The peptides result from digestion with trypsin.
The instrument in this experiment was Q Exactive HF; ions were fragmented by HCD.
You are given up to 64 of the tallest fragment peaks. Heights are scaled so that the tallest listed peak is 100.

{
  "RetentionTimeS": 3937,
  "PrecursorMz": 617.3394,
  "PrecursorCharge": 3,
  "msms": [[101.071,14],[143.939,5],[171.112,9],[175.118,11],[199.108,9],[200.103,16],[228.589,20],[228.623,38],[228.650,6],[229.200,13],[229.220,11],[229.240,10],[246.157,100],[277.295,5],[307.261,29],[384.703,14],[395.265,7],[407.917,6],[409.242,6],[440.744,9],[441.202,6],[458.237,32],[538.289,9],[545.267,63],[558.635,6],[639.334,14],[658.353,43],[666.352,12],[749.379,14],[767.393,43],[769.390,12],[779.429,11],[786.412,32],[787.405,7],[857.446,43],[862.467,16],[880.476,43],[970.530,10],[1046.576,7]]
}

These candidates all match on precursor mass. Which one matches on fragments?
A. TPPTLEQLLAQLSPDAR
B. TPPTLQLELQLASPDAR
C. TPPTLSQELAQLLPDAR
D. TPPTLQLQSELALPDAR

A: TPPTLEQLLAQLSPDAR.

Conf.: 99%
Interpreted peaks: 175.118 = y1, 246.157 = y2, 458.237 = y4, 545.267 = y5, 658.353 = y6, 786.412 = y7, 857.446 = y8, 970.530 = y9, 199.108 = b2, 639.334 = b6, 767.393 = b7, 880.476 = b8, 769.390 = y7-NH3, 384.703 = y7-H2O++, 749.379 = b7-H2O, 862.467 = b8-H2O, 171.112 = a2, 200.103 = int(AQ), 409.242 = int(PPTL), 538.289 = int(PPTLE), 101.071 = Q immonium